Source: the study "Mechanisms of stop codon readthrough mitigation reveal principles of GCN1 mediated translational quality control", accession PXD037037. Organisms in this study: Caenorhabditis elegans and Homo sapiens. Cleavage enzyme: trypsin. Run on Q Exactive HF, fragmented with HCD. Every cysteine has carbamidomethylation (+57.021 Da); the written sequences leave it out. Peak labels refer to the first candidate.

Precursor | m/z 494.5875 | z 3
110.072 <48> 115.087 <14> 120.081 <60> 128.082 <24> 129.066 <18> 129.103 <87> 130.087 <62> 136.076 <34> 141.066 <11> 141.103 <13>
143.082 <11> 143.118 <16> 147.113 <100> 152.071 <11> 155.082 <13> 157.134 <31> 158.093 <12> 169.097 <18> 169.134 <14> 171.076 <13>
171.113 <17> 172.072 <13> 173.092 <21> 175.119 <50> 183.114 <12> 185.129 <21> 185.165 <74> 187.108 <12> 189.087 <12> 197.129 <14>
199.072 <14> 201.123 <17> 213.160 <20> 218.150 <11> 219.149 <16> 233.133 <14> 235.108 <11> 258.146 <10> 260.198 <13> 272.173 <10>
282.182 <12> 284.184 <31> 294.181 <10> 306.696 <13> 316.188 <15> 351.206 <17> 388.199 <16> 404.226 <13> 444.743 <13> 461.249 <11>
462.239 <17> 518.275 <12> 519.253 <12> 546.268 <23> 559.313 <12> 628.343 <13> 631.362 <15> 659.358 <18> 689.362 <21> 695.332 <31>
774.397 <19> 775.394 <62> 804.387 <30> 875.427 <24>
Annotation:
m/z 120.081: immonium F
m/z 129.103: y1-H2O
m/z 130.087: y1-NH3
m/z 147.113: y1
m/z 197.129: b2-CH4SO
m/z 233.133: a2
m/z 294.181: y2
m/z 351.206: y3
m/z 461.249: y4-H2O
m/z 462.239: y4-NH3
m/z 518.275: a4
m/z 546.268: b4
m/z 631.362: a5
m/z 659.358: b5
m/z 695.332: y6
Suggested sequence: M(+15.99)IREIQSEQGFK (0.99)
Mods: oxidation on M1; Molecular formula: C63H104N18O21S; Calculated mass: 1480.7344 Da; Error: +4.2 ppm; Bonds covered: 6 of 11; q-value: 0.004; Observed mass: 1480.741 Da; Stretches of unproven order: M1-E4, S7-Q9